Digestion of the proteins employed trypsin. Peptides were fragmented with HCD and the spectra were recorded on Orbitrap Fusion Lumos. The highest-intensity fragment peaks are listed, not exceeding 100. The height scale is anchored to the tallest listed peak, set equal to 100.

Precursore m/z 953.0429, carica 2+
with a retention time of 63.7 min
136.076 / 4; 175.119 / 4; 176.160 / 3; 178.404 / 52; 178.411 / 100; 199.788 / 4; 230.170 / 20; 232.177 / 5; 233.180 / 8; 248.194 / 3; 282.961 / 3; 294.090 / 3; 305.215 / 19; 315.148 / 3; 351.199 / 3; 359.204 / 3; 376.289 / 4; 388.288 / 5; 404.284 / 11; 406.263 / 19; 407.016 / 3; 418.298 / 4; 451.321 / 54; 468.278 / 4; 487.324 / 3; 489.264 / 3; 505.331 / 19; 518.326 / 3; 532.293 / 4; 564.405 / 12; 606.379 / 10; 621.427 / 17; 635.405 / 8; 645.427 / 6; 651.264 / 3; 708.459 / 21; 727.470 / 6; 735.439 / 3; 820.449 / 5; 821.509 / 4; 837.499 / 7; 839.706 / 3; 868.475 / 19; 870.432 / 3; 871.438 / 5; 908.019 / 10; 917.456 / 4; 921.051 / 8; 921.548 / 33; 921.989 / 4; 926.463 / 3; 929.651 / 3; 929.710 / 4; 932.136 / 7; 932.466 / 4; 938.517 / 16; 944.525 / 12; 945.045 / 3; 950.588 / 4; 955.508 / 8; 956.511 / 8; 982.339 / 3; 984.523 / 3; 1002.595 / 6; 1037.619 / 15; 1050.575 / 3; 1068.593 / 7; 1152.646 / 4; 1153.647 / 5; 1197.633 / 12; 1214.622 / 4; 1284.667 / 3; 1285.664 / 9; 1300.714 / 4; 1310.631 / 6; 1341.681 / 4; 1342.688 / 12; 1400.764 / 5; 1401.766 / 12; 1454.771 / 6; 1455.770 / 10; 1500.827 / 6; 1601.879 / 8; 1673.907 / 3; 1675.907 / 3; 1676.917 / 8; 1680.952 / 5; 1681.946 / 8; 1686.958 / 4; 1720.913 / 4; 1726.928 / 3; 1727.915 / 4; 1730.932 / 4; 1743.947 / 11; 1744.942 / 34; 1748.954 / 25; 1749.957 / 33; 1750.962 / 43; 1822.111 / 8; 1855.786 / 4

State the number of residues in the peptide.
12 residues.

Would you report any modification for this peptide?
Yes. Modification(s): a TMTpro tag on the N-terminus and a TMTpro tag on K12.

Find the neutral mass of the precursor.
M = (m/z − 1.00728) × 2 = 1904.071 Da.

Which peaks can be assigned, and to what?
451.321	y1
708.459	y4
505.331	b2
406.263	b1
868.475	b5
305.215	cleaved tag
621.427	y3
1037.619	y7
944.525	parent-NH3++
564.405	y2
1197.633	b8
606.379	b3
1455.770	b11 iso1
956.511	b6 iso1
955.508	b6
837.499	y5
1068.593	b7
1454.771	b11
1400.764	y10
1153.647	y8 iso1
1152.646	y8
1341.681	b10
950.588	y6
1050.575	b7-H2O
1284.667	b9
487.324	b2-H2O
735.439	b4-H2O

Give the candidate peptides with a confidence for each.
[TMTpro]-TVTFDSLESGIK[TMTpro] - 99%

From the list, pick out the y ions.
y1, y2, y3, y4, y5, y6, y7, y8 and y10.

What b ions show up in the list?
b1, b2, b3, b5, b6, b7, b8, b9, b10 and b11.

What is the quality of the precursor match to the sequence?
The calculated m/z comes out at 953.0449, for an error of -2.1 ppm.

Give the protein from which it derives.
Polyribonucleotide nucleotidyltransferase 1, mitochondrial (PNPT1, Q8TCS8), residues 396 to 407.